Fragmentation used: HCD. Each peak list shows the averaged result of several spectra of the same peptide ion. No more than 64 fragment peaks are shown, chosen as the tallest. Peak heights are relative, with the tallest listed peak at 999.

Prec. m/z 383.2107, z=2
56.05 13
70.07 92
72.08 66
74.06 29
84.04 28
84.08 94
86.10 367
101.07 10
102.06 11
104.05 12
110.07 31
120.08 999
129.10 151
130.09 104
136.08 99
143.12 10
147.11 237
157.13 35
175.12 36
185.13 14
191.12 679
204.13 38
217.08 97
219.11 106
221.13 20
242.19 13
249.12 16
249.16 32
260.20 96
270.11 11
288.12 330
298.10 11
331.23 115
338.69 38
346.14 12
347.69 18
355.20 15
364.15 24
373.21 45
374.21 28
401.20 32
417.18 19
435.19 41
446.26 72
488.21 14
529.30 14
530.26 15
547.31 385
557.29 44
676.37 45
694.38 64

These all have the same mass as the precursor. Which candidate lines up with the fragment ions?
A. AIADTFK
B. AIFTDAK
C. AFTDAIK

Best fit: C

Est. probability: 0.99
Explained peaks: T immonium at 74.06, K-NH3 immonium at 84.08, L/I immonium at 86.10, F immonium at 120.08, y_1-H2O at 129.10, y_1-NH3 at 130.09, y_1 at 147.11, int AI-CO at 157.13, int AI at 185.13, a_2 at 191.12, int TD at 217.08, b_2 at 219.11, int FT-CO at 221.13, y_2-H2O at 242.19, int FT at 249.12, y_2 at 260.20, int TDA-H2O at 270.11, int TDA at 288.12, y_3 at 331.23, y_6-H2O++ at 338.69, int FTD-H2O at 346.14, y_6++ at 347.69, int FTD at 364.15, precursor-H2O++ at 374.21, int TDAI at 401.20, b_4-H2O at 417.18, b_4 at 435.19, y_4 at 446.26, b_5-H2O at 488.21, y_5-H2O at 529.30, y_5 at 547.31, y_6-H2O at 676.37, y_6 at 694.38